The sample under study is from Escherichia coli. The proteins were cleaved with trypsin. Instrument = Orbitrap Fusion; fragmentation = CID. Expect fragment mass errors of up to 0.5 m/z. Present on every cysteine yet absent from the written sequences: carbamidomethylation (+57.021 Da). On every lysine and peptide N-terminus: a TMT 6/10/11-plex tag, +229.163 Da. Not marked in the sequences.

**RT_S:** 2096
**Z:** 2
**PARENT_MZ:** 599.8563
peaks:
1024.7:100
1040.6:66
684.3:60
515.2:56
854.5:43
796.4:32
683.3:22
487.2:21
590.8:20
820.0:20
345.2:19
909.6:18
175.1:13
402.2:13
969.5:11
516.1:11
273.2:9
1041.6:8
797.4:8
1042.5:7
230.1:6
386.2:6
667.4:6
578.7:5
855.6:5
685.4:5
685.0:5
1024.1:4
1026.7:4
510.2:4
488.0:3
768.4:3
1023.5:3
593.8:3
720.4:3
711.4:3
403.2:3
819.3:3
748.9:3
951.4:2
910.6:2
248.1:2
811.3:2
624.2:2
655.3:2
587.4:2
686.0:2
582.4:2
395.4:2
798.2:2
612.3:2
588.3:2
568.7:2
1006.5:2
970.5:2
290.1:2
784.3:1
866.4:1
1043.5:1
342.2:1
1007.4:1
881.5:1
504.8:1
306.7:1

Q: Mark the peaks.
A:
mz,ion
175.1,y1
290.1,y2
403.2,y3
684.3,y6
854.5,y8
345.2,b1
402.2,b2
515.2,b3
612.3,b4
683.3,b5
796.4,b6
909.6,b7
1024.7,b8
273.2,y2-NH3
386.2,y3-NH3
667.4,y6-NH3
487.2,a3
768.4,a6
590.8,p-H2O++
516.1,b3 isotope
855.6,y8 isotope
910.6,b7 isotope

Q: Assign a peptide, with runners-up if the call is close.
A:
* DGIPALLDR [secure]

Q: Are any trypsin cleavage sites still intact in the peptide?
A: No missed cleavages.

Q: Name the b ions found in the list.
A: b1, b2, b3, b4, b5, b6, b7 and b8.

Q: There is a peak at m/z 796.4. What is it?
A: m/z 796.4: b6, the first 6 residues (DGIPAL), charge 1+.

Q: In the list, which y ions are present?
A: y1, y2, y3, y6 and y8.